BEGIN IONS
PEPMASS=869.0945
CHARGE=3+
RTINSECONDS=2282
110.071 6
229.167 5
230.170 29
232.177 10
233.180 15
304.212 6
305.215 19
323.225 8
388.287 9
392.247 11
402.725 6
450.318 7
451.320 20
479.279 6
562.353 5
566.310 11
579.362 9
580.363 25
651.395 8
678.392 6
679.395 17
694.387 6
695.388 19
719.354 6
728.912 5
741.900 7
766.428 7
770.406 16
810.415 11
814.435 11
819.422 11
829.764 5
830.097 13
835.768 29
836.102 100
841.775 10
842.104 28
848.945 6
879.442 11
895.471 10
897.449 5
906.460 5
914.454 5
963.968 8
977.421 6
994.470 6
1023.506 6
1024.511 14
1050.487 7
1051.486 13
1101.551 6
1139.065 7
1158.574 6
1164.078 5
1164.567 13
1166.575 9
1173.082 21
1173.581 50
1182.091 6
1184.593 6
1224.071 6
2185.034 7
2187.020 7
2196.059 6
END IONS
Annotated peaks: 580.36 (y2), 451.32 (y1), 305.22 (intact tag), 695.39 (y3), 679.40 (b4), 1024.51 (b7), 1051.49 (y7-H3PO4), 810.42 (y4), 566.31 (b3), 392.25 (b1), 879.44 (y5-H3PO4), 895.47 (b6), 651.40 (a4), 766.43 (b5), 977.42 (y5), 479.28 (b2), 994.47 (y6-H3PO4), 562.35 (y2-H2O), 728.91 (b8++)
Ranking:
* [TMTpro]-SSSISEEK[TMTpro]GDS[Phospho]DDEK[TMTpro] (prob. 99%)
Modified residues: a TMTpro tag on the N-terminus, a TMTpro tag on K8, phosphorylation on S11 and a TMTpro tag on K15; Chemical formula: C86[13C]21H177N20[15N]6O45P; Calculated monoisotopic mass: 2604.2625 Da; Mass error: -0.3 ppm; Explained intensity: 29%; Bonds covered: 13 of 14; From protein: Apoptotic chromatin condensation inducer in the nucleus (ACIN1, Q9UKV3); Organism: Homo sapiens; Neutral mass: 2604.262 Da; Order not shown by the fragments: G9-D10

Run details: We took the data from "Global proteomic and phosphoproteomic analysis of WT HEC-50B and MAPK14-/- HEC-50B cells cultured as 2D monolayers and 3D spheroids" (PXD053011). The biological material was derived from Homo sapiens. Protein cleavage by trypsin. Spectra were acquired by HCD fragmentation; the instrument was Orbitrap Exploris 480.